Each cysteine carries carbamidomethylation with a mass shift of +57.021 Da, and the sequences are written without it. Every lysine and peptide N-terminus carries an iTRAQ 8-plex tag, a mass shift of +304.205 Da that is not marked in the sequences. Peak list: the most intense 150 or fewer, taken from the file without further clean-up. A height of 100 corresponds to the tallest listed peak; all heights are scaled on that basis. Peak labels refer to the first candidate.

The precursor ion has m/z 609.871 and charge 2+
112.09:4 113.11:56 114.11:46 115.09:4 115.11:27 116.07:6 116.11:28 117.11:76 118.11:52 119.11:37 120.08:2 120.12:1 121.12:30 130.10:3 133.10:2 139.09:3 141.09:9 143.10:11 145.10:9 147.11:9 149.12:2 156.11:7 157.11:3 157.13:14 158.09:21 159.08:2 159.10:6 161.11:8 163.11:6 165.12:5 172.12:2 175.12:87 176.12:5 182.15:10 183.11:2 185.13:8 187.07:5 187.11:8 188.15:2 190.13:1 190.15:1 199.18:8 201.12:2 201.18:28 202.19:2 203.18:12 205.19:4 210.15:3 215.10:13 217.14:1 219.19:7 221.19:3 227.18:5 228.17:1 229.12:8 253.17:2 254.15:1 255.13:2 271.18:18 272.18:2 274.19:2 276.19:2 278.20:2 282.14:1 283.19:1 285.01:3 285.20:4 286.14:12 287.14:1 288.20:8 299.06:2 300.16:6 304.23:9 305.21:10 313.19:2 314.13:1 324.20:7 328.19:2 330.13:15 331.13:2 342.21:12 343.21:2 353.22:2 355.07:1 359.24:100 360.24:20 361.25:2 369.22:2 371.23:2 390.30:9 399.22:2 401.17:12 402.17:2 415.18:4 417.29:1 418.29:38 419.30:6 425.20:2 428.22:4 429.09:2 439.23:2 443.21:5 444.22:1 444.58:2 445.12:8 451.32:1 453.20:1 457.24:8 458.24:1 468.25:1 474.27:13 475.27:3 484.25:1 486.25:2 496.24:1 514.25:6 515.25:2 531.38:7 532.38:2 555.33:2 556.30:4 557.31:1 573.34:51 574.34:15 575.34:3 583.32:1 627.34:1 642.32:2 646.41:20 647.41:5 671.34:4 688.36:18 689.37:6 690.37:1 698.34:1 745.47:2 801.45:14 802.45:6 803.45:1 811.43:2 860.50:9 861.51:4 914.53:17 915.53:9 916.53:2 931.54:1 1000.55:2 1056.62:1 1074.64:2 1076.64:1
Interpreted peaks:
112.09 → R-NH3 immonium
113.11 → tag reporter
114.11 → tag reporter
115.11 → tag reporter
116.11 → tag reporter
117.11 → tag reporter
118.11 → tag reporter
119.11 → tag reporter
120.12 → tag reporter
121.12 → tag reporter
157.11 → y1-H2O
157.13 → internal-AL-CO
158.09 → y1-NH3
159.08 → internal-DA-CO
175.12 → y1
176.12 → y1+i
185.13 → internal-AL
187.07 → internal-DA
187.11 → internal-DV-CO
201.12 → internal-ID-CO
215.10 → internal-DV
229.12 → internal-ID
271.18 → y2-NH3
272.18 → y2-NH3+i
286.14 → internal-VDA
287.14 → internal-VDA+i
288.20 → y2
300.16 → internal-DAL
305.21 → intact tag
328.19 → internal-IDV
330.13 → internal-DVD
331.13 → internal-DVD+i
359.24 → y3
360.24 → y3+i
361.25 → y3+2i
390.30 → a1
399.22 → internal-VDAL
401.17 → internal-DVDA
402.17 → internal-DVDA+i
418.29 → b1
419.30 → b1+i
443.21 → internal-IDVD
444.22 → internal-IDVD+i
457.24 → y4-NH3
458.24 → y4-NH3+i
474.27 → y4
475.27 → y4+i
531.38 → b2
532.38 → b2+i
555.33 → y5-H2O
556.30 → y5-NH3
557.31 → y5-NH3+i
573.34 → y5
574.34 → y5+i
575.34 → y5+2i
646.41 → b3
647.41 → b3+i
671.34 → y6-NH3
688.36 → y6
689.37 → y6+i
690.37 → y6+2i
745.47 → b4
801.45 → y7
802.45 → y7+i
803.45 → y7+2i
860.50 → b5
861.51 → b5+i
931.54 → b6
Candidate: IIDVDALR
Certainty: 0.99
Matched intensity: 75%
Bond coverage: 7 of 7
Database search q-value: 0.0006
Residues whose order the peaks leave open: none

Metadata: The sample was obtained from Rattus rattus. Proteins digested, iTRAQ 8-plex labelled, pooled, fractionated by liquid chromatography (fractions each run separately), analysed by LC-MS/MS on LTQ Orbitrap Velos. Sample details: material: INS-1E insulinoma cells; strain: INS-1E. Proteolysis: trypsin. Acquisition details: instrument LTQ Orbitrap Velos, fragmentation HCD.